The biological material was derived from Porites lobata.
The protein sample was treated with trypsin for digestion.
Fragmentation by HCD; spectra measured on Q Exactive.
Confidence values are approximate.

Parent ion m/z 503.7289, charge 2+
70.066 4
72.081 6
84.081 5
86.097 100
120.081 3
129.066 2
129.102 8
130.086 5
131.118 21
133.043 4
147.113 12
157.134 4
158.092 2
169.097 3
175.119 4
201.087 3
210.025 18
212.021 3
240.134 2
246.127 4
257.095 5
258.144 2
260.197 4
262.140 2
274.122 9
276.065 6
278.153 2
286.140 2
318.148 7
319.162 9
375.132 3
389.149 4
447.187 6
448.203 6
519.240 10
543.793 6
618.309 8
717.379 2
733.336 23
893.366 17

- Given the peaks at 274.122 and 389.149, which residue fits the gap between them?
  Subtraction gives 115.027, which matches the residue mass of aspartate (D) (115.027).

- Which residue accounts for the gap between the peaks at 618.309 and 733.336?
  gap=115.027; residue=aspartate (D); residue mass=115.027

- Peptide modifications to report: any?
  Yes, report carbamidomethylation on C2.

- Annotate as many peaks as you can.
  {"72.081": "imm(V)", "84.081": "imm(K-NH3)", "86.097": "imm(L/I)", "129.102": "y1-H2O", "130.086": "y1-NH3", "133.043": "imm(C(cam))", "147.113": "y1", "201.087": "int(AE)", "246.127": "a2", "262.140": "y2", "274.122": "b2", "276.065": "int(C(cam)D)", "286.140": "int(DVA)", "319.162": "y3", "375.132": "int(C(cam)DV)", "389.149": "b3", "447.187": "y8++", "448.203": "y4", "519.240": "y5", "618.309": "y6", "733.336": "y7", "893.366": "y8"}

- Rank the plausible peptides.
  #1 IC(cam)DVAEGDK, high, 99%

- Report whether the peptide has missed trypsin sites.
  No, none.

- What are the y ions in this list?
  y1, y2, y3, y4, y5, y6, y7 and y8.

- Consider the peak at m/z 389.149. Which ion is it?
  That's b3 at m/z 389.149, in other words the first 3 residues (ICD), charge 1+.